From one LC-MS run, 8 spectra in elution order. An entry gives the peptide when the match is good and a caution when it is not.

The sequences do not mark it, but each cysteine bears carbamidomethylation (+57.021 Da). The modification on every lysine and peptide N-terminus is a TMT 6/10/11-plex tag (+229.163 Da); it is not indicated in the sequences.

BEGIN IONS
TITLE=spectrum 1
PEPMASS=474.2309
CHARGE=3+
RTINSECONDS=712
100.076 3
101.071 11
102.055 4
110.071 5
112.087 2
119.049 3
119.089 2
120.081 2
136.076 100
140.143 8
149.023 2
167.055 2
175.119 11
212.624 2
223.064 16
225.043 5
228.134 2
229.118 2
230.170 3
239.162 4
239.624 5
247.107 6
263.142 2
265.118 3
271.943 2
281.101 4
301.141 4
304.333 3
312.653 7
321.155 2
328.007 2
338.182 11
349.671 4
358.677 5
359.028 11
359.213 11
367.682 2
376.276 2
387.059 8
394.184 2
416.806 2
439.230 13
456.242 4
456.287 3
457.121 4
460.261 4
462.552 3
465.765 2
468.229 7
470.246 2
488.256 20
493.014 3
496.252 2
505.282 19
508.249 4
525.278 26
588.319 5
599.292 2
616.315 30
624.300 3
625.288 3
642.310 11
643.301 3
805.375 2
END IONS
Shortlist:
- EEQYNSTYR via the M+2 peak 0.99
Modifications: only the fixed ones; Theoretical neutral mass: 1417.6677 Da; Share of listed intensity explained: 53%; Backbone bonds with an ion: 6 of 8
Assignments: 136.076 = Imm-Y | 616.315 = b3 | 488.256 = b2 | 439.230 = y3 | 338.182 = y2 | 175.119 = y1 | 101.071 = Imm-Q | 359.213 = b1 | 247.107 = internal TY-18 | 588.319 = a3 | 102.055 = Imm-E | 460.261 = a2 | 508.249 = y4-18 | 230.170 = tag ion | 265.118 = internal TY | 321.155 = y2-17 | 112.087 = Imm-R-17 | 599.292 = b3-17 | 470.246 = b2-18

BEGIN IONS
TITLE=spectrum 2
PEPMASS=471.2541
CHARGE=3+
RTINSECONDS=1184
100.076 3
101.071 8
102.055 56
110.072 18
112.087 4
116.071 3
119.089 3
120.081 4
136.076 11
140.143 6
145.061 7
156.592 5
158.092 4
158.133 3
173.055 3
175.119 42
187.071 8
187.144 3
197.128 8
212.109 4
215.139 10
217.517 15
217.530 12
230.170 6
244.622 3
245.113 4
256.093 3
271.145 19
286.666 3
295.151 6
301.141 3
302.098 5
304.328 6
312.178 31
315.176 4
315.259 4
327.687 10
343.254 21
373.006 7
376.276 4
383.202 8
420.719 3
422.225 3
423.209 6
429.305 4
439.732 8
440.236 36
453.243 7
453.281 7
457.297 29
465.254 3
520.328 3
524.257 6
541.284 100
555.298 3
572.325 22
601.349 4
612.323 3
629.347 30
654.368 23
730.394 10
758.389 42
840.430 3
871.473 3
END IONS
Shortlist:
- LNN(deam)GEITQHR 0.99
Modifications: deamidation on N3; Theoretical neutral mass: 1410.7418 Da; Share of listed intensity explained: 84%; Backbone bonds with an ion: 9 of 9; From protein: C4b-binding protein alpha chain (C4BPA, P04003)
Assignments: 541.284 = y4 | 102.055 = Imm-E | 175.119 = y1 | 758.389 = b5 | 440.236 = y3 | 312.178 = y2 | 629.347 = b4 | 457.297 = b2 | 654.368 = y5 | 572.325 = b3 | 343.254 = b1 | 271.145 = y4^2 | 110.072 = Imm-H | 730.394 = a5 | 327.687 = y5^2 | 215.139 = internal IT | 383.202 = y6-18^2 | 187.071 = internal GE | 101.071 = Imm-Q | 197.128 = internal IT-18 | 145.061 = internal N(deam)G-28 | 230.170 = tag ion | 423.209 = y3-17 | 524.257 = y4-17 | 295.151 = y2-17 | 156.592 = y2^2 | 302.098 = internal N(deam)GE | 315.259 = a1 | 429.305 = a2 | 158.092 = y1-17 | 112.087 = Imm-R-17 | 601.349 = a4 | 212.109 = y3-17^2 | 612.323 = b4-17 | 187.144 = internal IT-28 | 420.719 = y7^2 | 871.473 = b6 | 840.430 = y7 | 555.298 = b3-17 | 173.055 = internal N(deam)G | 465.254 = p-18^3 | 422.225 = y3-18

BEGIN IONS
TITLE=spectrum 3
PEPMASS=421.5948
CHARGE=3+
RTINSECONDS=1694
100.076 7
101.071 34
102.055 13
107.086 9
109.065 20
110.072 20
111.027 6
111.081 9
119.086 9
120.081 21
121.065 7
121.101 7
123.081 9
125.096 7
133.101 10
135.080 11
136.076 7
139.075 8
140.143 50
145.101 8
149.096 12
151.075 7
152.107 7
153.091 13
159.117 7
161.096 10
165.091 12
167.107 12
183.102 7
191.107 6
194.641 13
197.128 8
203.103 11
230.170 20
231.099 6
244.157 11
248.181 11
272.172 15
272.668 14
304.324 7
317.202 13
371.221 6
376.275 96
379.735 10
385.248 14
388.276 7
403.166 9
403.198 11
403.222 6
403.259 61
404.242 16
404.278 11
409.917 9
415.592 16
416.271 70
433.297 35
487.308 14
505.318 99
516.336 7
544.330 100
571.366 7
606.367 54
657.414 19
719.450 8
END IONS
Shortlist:
- SVQLTEK 0.99
Modifications: only the fixed ones; Theoretical neutral mass: 1261.7647 Da; Share of listed intensity explained: 51%; Backbone bonds with an ion: 6 of 6; From protein: Complement C3 (C3, P01024)
Assignments: 544.330 = b3 | 505.318 = y2 | 376.275 = y1 | 416.271 = b2 | 606.367 = y3 | 101.071 = Imm-Q | 230.170 = tag ion | 657.414 = b4 | 415.592 = p-18^3 | 487.308 = y2-18 | 317.202 = b1 | 102.055 = Imm-E | 244.157 = y2-18^2 | 203.103 = internal TE-28 | 719.450 = y4 | 516.336 = a3 | 388.276 = a2 | 231.099 = internal TE

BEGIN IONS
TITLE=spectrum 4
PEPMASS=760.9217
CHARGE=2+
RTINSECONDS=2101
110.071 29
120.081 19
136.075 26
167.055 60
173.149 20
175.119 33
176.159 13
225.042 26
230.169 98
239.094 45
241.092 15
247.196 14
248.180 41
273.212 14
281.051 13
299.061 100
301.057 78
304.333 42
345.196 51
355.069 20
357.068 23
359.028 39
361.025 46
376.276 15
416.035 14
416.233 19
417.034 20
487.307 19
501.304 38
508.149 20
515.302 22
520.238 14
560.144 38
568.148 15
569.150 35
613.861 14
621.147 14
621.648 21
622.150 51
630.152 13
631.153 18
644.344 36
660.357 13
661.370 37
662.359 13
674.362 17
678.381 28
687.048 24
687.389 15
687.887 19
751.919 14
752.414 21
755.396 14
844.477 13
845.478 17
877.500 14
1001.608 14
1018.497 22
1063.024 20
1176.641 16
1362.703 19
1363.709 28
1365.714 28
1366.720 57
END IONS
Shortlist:
- DAVEKPQEF 0.99
Modifications: only the fixed ones; Theoretical neutral mass: 1519.8288 Da; Share of listed intensity explained: 25%; Backbone bonds with an ion: 7 of 8; From protein: Apolipoprotein B-100 (APOB, P04114); Specificity: one end was not made by the enzyme
Assignments: 230.169 = tag ion | 345.196 = b1 | 501.304 = b5^2 | 644.344 = b4 | 678.381 = b8^2 | 515.302 = b3 | 752.414 = p-17^2 | 120.081 = Imm-F | 487.307 = a3 | 416.233 = b2 | 1176.641 = y8 | 613.861 = b7^2 | 751.919 = p-18^2 | 877.500 = y5 | 1001.608 = b5 | 520.238 = y4

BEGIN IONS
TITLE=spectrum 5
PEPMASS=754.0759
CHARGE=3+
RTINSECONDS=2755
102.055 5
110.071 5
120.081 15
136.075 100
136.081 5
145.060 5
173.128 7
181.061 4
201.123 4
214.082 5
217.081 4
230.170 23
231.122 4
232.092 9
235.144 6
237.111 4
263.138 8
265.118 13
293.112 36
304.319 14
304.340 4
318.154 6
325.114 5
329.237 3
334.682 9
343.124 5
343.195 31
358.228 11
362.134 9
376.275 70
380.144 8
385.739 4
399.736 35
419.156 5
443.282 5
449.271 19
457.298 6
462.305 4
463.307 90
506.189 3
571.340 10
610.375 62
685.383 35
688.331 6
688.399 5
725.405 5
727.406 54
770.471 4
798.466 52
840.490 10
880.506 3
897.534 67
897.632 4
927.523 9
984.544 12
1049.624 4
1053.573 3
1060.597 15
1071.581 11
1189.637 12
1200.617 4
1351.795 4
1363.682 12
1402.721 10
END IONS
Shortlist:
- VNQNLVYESGSLN(deam)FSK via the M+2 peak 0.90
Modifications: deamidation on N13; Theoretical neutral mass: 2257.1996 Da; Share of listed intensity explained: 69%; Backbone bonds with an ion: 12 of 15; From protein: Apolipoprotein B-100 (APOB, P04114)
Assignments: 136.075 = Imm-Y | 463.307 = y2 | 376.275 = y1 | 897.534 = b6 | 610.375 = y3 | 798.466 = b5 | 293.112 = internal YE | 685.383 = b4 | 230.170 = tag ion | 1060.597 = b7 | 120.081 = Imm-F | 265.118 = internal YE-28 | 1189.637 = b8 | 571.340 = b3 | 1402.721 = b11-18 | 232.092 = internal SGS | 362.134 = internal YES-18 | 380.144 = internal YES | 263.138 = internal VY | 173.128 = internal SL-28 | 235.144 = internal VY-28 | 214.082 = internal SGS-18 | 145.060 = internal SG | 443.282 = b2 | 102.055 = Imm-E | 725.405 = y4 | 770.471 = a5 | 217.081 = internal ES | 201.123 = internal SL | 880.506 = b6-17 | 329.237 = b1

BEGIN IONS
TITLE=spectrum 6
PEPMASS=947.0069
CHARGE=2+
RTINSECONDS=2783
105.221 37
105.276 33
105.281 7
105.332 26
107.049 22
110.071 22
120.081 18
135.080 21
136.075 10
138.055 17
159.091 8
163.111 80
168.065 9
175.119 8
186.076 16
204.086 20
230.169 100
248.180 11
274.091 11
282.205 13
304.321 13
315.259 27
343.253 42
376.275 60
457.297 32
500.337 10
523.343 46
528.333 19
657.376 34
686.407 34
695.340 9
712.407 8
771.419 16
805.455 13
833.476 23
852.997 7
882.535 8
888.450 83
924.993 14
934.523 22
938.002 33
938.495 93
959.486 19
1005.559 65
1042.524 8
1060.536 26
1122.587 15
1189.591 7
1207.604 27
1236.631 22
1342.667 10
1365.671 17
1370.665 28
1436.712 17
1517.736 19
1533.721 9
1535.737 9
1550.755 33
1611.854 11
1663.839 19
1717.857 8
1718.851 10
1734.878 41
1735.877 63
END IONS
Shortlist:
- LNAENN(deam)ATFYFK via the M+2 peak 0.85
Modifications: deamidation on N6; Theoretical neutral mass: 1889.9929 Da; Share of listed intensity explained: 34%; Backbone bonds with an ion: 11 of 11; From protein: Kininogen-1 (KNG1, P01042)
Assignments: 230.169 = tag ion | 1005.559 = y6 | 376.275 = y1 | 523.343 = y2 | 343.253 = b1 | 686.407 = y3 | 657.376 = b4 | 457.297 = b2 | 315.259 = a1 | 833.476 = y4 | 934.523 = y5 | 528.333 = b3 | 120.081 = Imm-F | 771.419 = b5 | 136.075 = Imm-Y | 500.337 = a3

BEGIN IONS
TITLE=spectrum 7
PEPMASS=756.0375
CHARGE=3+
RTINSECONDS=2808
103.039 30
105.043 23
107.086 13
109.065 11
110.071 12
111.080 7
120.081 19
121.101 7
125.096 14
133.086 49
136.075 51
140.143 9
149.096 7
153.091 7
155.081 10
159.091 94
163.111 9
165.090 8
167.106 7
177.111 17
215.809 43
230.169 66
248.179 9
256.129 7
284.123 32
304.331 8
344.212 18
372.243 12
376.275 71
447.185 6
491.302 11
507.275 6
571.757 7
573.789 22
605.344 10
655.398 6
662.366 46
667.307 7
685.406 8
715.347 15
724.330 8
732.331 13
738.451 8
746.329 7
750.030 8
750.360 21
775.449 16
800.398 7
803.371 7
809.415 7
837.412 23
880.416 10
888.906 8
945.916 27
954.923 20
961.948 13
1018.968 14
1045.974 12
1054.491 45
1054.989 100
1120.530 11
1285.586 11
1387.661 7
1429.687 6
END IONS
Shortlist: no peptide assigned

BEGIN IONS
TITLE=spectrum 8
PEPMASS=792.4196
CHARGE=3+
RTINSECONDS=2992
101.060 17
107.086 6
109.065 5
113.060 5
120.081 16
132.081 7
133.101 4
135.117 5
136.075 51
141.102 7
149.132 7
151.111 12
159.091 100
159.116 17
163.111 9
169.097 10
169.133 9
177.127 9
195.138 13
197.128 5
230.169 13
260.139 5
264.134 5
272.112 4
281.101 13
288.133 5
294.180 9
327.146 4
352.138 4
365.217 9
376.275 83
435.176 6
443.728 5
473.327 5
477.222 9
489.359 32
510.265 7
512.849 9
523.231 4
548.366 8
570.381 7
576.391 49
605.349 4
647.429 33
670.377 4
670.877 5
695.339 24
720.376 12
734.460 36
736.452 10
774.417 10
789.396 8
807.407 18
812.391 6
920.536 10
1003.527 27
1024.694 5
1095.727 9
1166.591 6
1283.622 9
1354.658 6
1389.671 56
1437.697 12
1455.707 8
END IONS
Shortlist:
- FEVDSPVYN(deam)ATWSASLK via the M+2 peak 0.80
- FEVDSPVYNATWSASLK via the M+3 peak 0.10
From protein: Apolipoprotein B-100 (APOB, P04114)
Assignments, assuming the first: 159.091 = Imm-W | 376.275 = y1 | 136.075 = Imm-Y | 576.391 = y3 | 734.460 = y5 | 647.429 = y4 | 489.359 = y2 | 1003.527 = b7 | 807.407 = b5 | 120.081 = Imm-F | 230.169 = tag ion | 720.376 = b4 | 920.536 = y6 | 169.133 = internal PV-28 | 789.396 = b5-18 | 1166.591 = b8 | 288.133 = internal TW | 260.139 = internal TW-28 | 197.128 = internal PV | 605.349 = b3

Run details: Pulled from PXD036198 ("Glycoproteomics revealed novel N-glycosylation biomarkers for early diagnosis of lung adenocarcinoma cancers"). Organism(s): Homo sapiens. The study asked whether plasma protein N-glycosylation sites can serve as biomarkers for early diagnosis of lung adenocarcinoma. Plasma from stage I lung adenocarcinoma patients and healthy controls was TMT-labelled, enriched for N-glycopeptides and analysed by LC-MS/MS. Only a few fraction runs of one multiplexed set are deposited here. Conditions of this sample: material: blood plasma; extract: HILIC-enriched N-glycopeptides, deglycosylated with PNGase F; mixed groups: stage I lung adenocarcinoma and healthy controls. Peptides were generated by digestion with trypsin. The mass spectrometer used was Q Exactive HF, with HCD as the fragmentation method.